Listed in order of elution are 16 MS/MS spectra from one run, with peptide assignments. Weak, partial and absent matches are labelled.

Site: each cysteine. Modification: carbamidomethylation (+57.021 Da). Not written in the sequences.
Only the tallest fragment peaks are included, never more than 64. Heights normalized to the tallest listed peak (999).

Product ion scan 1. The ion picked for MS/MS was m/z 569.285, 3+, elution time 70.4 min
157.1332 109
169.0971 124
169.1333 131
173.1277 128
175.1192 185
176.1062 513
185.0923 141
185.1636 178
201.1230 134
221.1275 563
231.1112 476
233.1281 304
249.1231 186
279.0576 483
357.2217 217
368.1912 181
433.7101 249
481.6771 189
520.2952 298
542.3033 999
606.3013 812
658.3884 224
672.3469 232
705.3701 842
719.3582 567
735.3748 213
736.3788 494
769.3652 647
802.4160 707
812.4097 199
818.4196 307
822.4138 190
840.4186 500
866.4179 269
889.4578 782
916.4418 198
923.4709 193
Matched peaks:
- 175.1192: y1
- 606.3013: y5
- 769.3652: y6
- 866.4179: y7
- 433.7101: y7^2+
- 201.1230: b2
- 357.2217: b3
- 840.4186: b8
- 542.3033: y5-CH4SO
- 705.3701: y6-CH4SO
- 802.4160: y7-CH4SO
- 735.3748: b7-H2O
- 368.1912: b7-H2O^2+
- 822.4138: b8-H2O
- 173.1277: a2
Proposed peptides:
- SLRPDPSSPYGM[Oxidation]NIR 0.85
PTMs: oxidation on M12

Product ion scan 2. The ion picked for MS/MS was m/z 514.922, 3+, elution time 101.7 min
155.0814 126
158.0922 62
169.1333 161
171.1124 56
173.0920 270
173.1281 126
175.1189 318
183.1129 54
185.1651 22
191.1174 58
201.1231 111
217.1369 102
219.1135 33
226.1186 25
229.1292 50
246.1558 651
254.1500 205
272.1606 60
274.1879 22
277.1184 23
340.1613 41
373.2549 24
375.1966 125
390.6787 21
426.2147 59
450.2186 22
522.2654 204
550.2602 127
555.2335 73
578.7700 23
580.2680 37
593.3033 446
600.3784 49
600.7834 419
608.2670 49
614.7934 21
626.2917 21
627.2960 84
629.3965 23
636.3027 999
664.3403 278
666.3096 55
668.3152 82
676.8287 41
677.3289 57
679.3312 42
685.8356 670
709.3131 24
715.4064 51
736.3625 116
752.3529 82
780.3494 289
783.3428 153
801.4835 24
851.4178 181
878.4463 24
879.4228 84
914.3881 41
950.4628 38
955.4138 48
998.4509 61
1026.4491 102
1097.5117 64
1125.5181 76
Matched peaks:
- 175.1189: y1
- 246.1558: y2
- 375.1966: y3
- 522.2654: y4
- 593.3033: y5
- 664.3403: y6
- 550.2602: y10^2+
- 600.7834: y11^2+
- 636.3027: y12^2+
- 685.8356: y13^2+
- 736.3625: y14^2+
- 173.0920: b2
- 272.1606: b3
- 666.3096: b7
- 780.3494: b8
- 879.4228: b9
- 950.4628: b10
- 158.0922: y1-NH3
- 229.1292: y2-NH3
- 627.2960: y12-H2O^2+
- 676.8287: y13-H2O^2+
- 677.3289: y13-NH3^2+
- 155.0814: b2-H2O
- 254.1500: b3-H2O
- 752.3529: a8
- 851.4178: a9
- 171.1124: int. VA
- 173.1281: int. TV-CO
- 183.1129: int. TV-H2O
- 191.1174: int. AF-CO
- 201.1231: int. TV
- 219.1135: int. AF
- 277.1184: int. FE
Proposed peptides:
- ATVATAENVAAFEAR with a sodium ion in place of a proton (+21.982 Da); the site is not settled 0.90

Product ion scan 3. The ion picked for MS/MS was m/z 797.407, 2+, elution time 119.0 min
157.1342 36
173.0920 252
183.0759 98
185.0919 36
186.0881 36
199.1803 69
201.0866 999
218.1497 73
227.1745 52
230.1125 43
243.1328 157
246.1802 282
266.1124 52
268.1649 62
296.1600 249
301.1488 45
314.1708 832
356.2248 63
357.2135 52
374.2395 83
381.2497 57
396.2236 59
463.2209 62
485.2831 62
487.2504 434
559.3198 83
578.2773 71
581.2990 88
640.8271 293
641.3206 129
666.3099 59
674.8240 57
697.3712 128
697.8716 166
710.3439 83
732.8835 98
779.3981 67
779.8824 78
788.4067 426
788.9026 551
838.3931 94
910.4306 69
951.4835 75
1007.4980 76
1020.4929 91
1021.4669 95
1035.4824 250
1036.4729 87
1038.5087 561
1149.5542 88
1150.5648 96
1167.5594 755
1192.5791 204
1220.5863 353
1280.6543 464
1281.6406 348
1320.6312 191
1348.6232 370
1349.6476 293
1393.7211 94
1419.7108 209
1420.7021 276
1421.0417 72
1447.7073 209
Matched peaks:
- 246.1802: y2
- 374.2395: y3
- 559.3198: y5
- 710.3439: y6
- 838.3931: y7
- 951.4835: y8
- 1038.5087: y9
- 1167.5594: y10
- 1280.6543: y11
- 640.8271: y11^2+
- 1393.7211: y12
- 697.3712: y12^2+
- 732.8835: y13^2+
- 201.0866: b2
- 314.1708: b3
- 1035.4824: b9
- 1220.5863: b11
- 1348.6232: b12
- 1447.7073: b13
- 357.2135: y3-NH3
- 1020.4929: y9-H2O
- 1149.5542: y10-H2O
- 183.0759: b2-H2O
- 296.1600: b3-H2O
- 173.0920: a2
- 1007.4980: a9
- 1192.5791: a11
- 1320.6312: a12
- 1419.7108: a13
- 788.4067: precursor-H2O^2+
- 788.9026: precursor-NH3^2+
- 186.0881: int. GQ
- 199.1803: int. LL-CO
- 227.1745: int. LL
- 243.1328: int. LE
- 697.8716: y12^2+ isotope
- 1150.5648: y10-H2O isotope
- 1420.7021: a13 isotope
Proposed peptides:
- EALLESLQEGQQVK plus a sodium ion in place of a proton (+21.982 Da), site not determined 0.90

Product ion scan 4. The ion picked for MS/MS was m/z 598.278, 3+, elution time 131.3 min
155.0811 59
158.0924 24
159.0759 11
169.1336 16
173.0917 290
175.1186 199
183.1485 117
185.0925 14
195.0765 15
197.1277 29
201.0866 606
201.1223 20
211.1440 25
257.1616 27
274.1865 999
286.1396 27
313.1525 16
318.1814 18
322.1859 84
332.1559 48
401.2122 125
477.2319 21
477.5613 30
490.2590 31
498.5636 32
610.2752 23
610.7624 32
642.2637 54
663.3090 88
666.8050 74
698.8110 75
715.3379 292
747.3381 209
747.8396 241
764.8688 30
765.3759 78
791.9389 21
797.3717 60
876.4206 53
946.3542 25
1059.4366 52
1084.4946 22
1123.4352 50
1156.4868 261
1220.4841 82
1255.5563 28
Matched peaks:
- 175.1186: y1
- 274.1865: y2
- 490.2590: y4
- 642.2637: y11^2+
- 698.8110: y12^2+
- 747.3381: y13^2+
- 498.5636: y13^3+
- 201.0866: b2
- 158.0924: y1-NH3
- 257.1616: y2-NH3
- 715.3379: y13-CH4SO^2+
- 173.0917: a2
- 169.1336: int. VP-CO
- 183.1485: int. PL-CO
- 197.1277: int. VP
- 211.1440: int. PL
- 747.8396: y13^2+ isotope
Proposed peptides:
- AEVPLGEM[Oxidation]FGYATDVR + a sodium ion in place of a proton (+21.982 Da) (site open) 0.40

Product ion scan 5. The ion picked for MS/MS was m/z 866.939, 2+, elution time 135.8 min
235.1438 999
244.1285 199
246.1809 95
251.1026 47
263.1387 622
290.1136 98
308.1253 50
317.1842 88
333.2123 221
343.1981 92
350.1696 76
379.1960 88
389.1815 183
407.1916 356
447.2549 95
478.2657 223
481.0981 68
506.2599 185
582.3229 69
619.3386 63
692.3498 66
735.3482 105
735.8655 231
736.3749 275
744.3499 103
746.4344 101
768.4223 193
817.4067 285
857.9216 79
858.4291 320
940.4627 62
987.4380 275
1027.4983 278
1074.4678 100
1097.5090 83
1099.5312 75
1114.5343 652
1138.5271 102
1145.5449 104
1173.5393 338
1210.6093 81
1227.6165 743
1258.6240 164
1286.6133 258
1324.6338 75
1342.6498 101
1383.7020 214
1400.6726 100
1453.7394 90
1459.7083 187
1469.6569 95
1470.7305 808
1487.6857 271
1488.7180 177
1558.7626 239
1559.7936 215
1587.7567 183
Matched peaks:
- 246.1809: y2
- 333.2123: y3
- 447.2549: y4
- 746.4344: y7
- 940.4627: y9
- 1027.4983: y10
- 1114.5343: y11
- 1227.6165: y12
- 1383.7020: y14
- 692.3498: y14^2+
- 1470.7305: y15
- 735.8655: y15^2+
- 817.4067: y16^2+
- 263.1387: b2
- 350.1696: b3
- 407.1916: b4
- 506.2599: b5
- 619.3386: b6
- 987.4380: b10
- 1074.4678: b11
- 1173.5393: b12
- 1286.6133: b13
- 1400.6726: b14
- 1487.6857: b15
- 1097.5090: y11-NH3
- 389.1815: b4-H2O
- 235.1438: a2
- 379.1960: a4
- 478.2657: a5
- 1145.5449: a12
- 1258.6240: a13
- 1459.7083: a15
- 857.9216: precursor-H2O^2+
- 858.4291: precursor-NH3^2+
- 244.1285: int. SGV
- 251.1026: int. YS
- 290.1136: int. YSG-H2O
- 308.1253: int. YSG
Proposed peptides:
- VYSGVLSSGDSVLNSVK with a sodium ion in place of a proton (+21.982 Da) (unlocalised) 0.90

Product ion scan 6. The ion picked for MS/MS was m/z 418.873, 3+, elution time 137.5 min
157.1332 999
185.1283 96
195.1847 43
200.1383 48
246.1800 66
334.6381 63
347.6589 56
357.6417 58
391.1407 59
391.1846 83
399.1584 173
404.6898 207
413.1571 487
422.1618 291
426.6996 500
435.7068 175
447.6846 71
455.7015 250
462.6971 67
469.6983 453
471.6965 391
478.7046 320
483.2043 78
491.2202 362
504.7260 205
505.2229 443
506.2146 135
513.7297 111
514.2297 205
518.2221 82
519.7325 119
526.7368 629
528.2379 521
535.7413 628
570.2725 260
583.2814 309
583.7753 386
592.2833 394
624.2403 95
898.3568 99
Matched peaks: none
Proposed peptides: not identified

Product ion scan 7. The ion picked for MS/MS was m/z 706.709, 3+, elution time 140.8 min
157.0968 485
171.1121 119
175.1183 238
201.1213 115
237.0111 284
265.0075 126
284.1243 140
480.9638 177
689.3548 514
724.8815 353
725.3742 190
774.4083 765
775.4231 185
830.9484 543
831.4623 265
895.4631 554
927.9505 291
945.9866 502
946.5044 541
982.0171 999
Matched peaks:
- 175.1183: y1
- 689.3548: y13^2+
- 724.8815: y14^2+
- 774.4083: y15^2+
- 830.9484: y16^2+
- 895.4631: y17^2+
- 945.9866: y18^2+
- 157.0968: b2
- 171.1121: int. VA
Proposed peptides:
- GVATEIVAVSVGPTAAQEQLR with a sodium ion in place of a proton (+21.982 Da) (unlocalised) 0.40

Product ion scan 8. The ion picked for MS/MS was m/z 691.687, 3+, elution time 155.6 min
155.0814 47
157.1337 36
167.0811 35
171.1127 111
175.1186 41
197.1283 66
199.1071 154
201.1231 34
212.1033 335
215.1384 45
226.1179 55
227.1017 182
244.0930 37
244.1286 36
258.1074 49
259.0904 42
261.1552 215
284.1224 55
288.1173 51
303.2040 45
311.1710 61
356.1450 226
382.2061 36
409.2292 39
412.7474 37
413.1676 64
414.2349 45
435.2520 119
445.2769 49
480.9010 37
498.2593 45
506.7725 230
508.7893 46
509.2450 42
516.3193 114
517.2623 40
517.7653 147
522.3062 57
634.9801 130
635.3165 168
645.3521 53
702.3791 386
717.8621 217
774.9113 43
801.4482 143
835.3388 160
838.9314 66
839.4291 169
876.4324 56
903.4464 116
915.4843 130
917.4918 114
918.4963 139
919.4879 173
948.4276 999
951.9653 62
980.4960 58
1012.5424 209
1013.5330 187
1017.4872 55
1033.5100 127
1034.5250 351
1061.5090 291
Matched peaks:
- 261.1552: y2
- 445.2769: y4
- 516.3193: y5
- 645.3521: y6
- 702.3791: y7
- 801.4482: y8
- 915.4843: y9
- 1012.5424: y10
- 506.7725: y10^2+
- 717.8621: y14^2+
- 838.9314: y16^2+
- 903.4464: y17^2+
- 951.9653: y18^2+
- 634.9801: y18^3+
- 980.4960: y19^2+
- 171.1127: b2
- 948.4276: b9
- 1061.5090: b10
- 244.1286: y2-NH3
- 498.2593: y10-NH3^2+
- 1033.5100: a10
- 155.0814: int. GP
- 197.1283: int. IT-H2O
- 199.1071: int. PE-CO
- 212.1033: int. PN
- 215.1384: int. IT
- 227.1017: int. PE
- 258.1074: int. GEA
- 259.0904: int. EE
- 284.1224: int. GPE
- 311.1710: int. PNV
- 356.1450: int. PEE
- 413.1676: int. GPEE
- 635.3165: y18^3+ isotope
Proposed peptides:
- LGPEEITADIPNVGEAALNK with a sodium ion in place of a proton (+21.982 Da) (unlocalised) 0.90

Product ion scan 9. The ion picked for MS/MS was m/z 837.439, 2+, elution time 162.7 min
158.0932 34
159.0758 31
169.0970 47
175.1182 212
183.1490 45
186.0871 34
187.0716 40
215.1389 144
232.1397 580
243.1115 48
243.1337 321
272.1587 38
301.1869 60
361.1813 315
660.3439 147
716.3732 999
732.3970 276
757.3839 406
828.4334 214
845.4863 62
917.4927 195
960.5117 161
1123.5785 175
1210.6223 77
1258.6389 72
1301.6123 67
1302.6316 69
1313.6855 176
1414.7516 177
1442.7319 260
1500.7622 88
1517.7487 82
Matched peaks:
- 175.1182: y1
- 232.1397: y2
- 361.1813: y3
- 757.3839: y7
- 716.3732: y13^2+
- 243.1337: b2
- 917.4927: b8
- 1313.6855: b12
- 1442.7319: b13
- 158.0932: y1-NH3
- 215.1389: a2
- 828.4334: precursor-H2O^2+
- 159.0758: int. EG-CO
- 187.0716: int. EG
Proposed peptides:
- IELPLSLEPGLEEGR, carrying a sodium ion in place of a proton (+21.982 Da) at an undetermined site 0.40

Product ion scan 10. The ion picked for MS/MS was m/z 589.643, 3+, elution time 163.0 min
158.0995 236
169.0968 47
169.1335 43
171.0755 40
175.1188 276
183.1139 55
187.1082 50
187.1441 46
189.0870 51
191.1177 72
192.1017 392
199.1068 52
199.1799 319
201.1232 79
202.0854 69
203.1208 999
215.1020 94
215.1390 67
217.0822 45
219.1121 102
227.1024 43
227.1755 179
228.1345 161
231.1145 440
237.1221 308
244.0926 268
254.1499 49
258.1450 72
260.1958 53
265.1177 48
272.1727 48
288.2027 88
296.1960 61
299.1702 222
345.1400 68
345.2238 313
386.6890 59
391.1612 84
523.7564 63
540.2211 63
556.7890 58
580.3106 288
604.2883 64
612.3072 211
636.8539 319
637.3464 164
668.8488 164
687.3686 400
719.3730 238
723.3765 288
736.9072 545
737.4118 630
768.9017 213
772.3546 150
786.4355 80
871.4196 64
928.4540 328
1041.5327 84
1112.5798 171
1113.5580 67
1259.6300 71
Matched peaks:
- 175.1188: y1
- 288.2027: y2
- 345.2238: y3
- 612.3072: y11^2+
- 668.8488: y12^2+
- 719.3730: y13^2+
- 768.9017: y14^2+
- 231.1145: b2
- 580.3106: y11-CH4SO^2+
- 687.3686: y13-CH4SO^2+
- 736.9072: y14-CH4SO^2+
- 203.1208: a2
- 737.4118: y14-CH4SO^2+ isotope
Proposed peptides:
- MVVTLIAPIAM[Oxidation]EDGLR + a sodium ion in place of a proton (+21.982 Da) (site open) 0.40

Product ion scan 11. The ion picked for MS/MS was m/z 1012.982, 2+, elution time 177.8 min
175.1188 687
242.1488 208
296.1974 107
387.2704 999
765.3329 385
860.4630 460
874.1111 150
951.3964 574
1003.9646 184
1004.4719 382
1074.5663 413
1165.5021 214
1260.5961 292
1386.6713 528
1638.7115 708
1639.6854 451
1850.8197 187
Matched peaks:
- 175.1188: y1
- 387.2704: y3
- 860.4630: y7
- 1074.5663: y9
- 242.1488: b2
- 765.3329: b7
- 951.3964: b9
- 1165.5021: b11
- 1638.7115: b15
- 1850.8197: b17
- 1003.9646: precursor-H2O^2+
- 1004.4719: precursor-NH3^2+
Proposed peptides:
- LQAEVSDADVDNMLDVLR with a sodium ion in place of a proton (+21.982 Da); the site is not settled 0.40

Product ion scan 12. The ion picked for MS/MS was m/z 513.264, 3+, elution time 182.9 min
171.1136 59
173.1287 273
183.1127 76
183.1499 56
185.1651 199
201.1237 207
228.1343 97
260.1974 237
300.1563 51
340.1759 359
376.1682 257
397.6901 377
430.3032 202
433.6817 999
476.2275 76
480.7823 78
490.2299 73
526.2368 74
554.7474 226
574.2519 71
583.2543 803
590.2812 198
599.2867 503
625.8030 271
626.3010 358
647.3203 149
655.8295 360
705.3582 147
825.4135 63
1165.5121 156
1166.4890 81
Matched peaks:
- 260.1974: y2
- 430.3032: y4
- 599.2867: y11^2+
- 655.8295: y12^2+
- 705.3582: y13^2+
- 228.1343: b3
- 1165.5121: b12
- 490.2299: y9-H2O^2+
- 590.2812: y11-H2O^2+
- 647.3203: y12-NH3^2+
- 300.1563: int. IEG
Proposed peptides:
- GAVISLGDDIEGILK with a calcium ion in place of two protons (+37.947 Da) (unlocalised) 0.40

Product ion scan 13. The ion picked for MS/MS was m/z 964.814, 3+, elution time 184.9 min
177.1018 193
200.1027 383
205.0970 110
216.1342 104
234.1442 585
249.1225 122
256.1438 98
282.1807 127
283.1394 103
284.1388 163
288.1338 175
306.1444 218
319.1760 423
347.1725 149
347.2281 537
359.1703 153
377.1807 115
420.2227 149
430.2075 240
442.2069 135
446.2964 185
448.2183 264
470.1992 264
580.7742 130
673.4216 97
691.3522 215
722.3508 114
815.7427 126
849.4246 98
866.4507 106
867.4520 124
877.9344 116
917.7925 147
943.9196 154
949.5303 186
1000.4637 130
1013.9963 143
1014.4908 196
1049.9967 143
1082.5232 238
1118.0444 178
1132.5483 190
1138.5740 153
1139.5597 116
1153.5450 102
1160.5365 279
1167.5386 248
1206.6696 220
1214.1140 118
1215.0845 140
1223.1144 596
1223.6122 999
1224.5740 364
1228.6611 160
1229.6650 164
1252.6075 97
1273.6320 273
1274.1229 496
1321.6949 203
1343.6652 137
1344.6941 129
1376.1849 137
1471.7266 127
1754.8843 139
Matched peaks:
- 234.1442: y2
- 347.2281: y3
- 446.2964: y4
- 673.4216: y6
- 949.5303: y8
- 1206.6696: y11
- 1343.6652: y12
- 1471.7266: y13
- 1754.8843: y15
- 877.9344: y15^2+
- 1013.9963: y18^2+
- 1082.5232: y19^2+
- 1118.0444: y20^2+
- 1223.1144: y22^2+
- 200.1027: b3
- 347.1725: b4
- 448.2183: b5
- 866.4507: b9
- 1138.5740: b12
- 1167.5386: b22^2+
- 216.1342: y2-H2O
- 1214.1140: y22-H2O^2+
- 430.2075: b5-H2O
- 1215.0845: b23-H2O^2+
- 319.1760: a4
- 420.2227: a5
- 177.1018: int. GF-CO
- 205.0970: int. GF
- 249.1225: int. FT
- 256.1438: int. PW-CO
- 282.1807: int. PLA
- 284.1388: int. PW
- 288.1338: int. GFT-H2O
- 306.1444: int. GFT
- 377.1807: int. AGFT
- 1014.4908: y18^2+ isotope
- 1223.6122: y22^2+ isotope
Proposed peptides:
- AAGFTPLAHGSQPWQDGTVFENLVLSK and a sodium ion in place of a proton (+21.982 Da), position not fixed by the fragments 0.90

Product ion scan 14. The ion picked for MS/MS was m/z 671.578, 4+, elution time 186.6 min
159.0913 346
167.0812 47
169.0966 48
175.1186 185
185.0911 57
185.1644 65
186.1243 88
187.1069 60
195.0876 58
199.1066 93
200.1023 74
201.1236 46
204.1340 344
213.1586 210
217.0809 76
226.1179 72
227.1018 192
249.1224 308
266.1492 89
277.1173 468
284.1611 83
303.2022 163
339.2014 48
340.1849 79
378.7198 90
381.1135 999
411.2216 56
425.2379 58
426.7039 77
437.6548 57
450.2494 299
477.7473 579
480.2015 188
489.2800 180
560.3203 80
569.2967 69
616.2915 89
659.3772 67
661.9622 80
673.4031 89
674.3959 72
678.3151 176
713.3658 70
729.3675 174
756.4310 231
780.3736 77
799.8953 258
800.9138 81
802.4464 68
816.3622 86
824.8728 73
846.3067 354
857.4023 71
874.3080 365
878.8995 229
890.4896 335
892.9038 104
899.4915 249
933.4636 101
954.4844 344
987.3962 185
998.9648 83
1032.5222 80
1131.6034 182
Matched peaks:
- 204.1340: y2
- 303.2022: y3
- 489.2800: y4
- 560.3203: y5
- 673.4031: y6
- 802.4464: y7
- 899.4915: y8
- 450.2494: y8^2+
- 200.1023: b2
- 874.3080: b7
- 987.3962: b8
- 892.9038: b15^2+
- 186.1243: y2-H2O
- 187.1069: y2-NH3
- 846.3067: a7
- 266.1492: int. PSV-H2O
- 284.1611: int. PSV
- 340.1849: int. PEI
- 411.2216: int. PEIA
- 159.0913: imm(W)
Proposed peptides:
- AQMNYDLIPSVIYTHPEIAWVGK with a calcium ion in place of two protons (+37.947 Da) (unlocalised) 0.90

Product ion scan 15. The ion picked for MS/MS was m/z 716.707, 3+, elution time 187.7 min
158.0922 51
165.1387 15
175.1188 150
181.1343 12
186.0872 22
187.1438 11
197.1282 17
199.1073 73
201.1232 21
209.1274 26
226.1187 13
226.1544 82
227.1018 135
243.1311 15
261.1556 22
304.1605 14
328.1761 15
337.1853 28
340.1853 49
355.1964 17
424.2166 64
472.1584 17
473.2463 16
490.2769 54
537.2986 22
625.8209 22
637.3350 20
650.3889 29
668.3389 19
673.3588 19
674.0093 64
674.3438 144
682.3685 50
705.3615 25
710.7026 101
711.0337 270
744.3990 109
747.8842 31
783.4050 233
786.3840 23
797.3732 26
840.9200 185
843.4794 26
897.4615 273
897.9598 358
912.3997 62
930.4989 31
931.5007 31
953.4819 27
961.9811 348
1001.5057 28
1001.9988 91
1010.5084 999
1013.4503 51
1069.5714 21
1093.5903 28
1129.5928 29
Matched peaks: none
Proposed peptides: unknown

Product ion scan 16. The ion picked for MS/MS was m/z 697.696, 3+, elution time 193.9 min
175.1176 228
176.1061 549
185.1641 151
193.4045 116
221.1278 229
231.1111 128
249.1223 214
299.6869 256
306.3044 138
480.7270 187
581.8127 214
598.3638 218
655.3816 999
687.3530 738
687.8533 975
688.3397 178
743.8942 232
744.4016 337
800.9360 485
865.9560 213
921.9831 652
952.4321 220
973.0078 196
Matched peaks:
- 175.1176: y1
- 598.3638: y5
- 299.6869: y5^2+
- 655.3816: y6
- 687.3530: y12^2+
- 743.8942: y13^2+
- 921.9831: y16^2+
- 249.1223: b2
- 952.4321: b8
- 231.1111: b2-H2O
- 221.1278: a2
- 687.8533: y12^2+ isotope
- 744.4016: y13^2+ isotope
Proposed peptides:
- FTNELIPDLEELGPLVNR with a sodium ion in place of a proton (+21.982 Da) (unlocalised) 0.40

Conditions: Species of origin: Pseudomonas aeruginosa PAO1. Recorded for this sample: material: cells; medium: M9 minimal medium; time: 16 h (mid-log phase). The peptides come from proteins digested with trypsin. Tandem mass spectra were obtained on Q Exactive.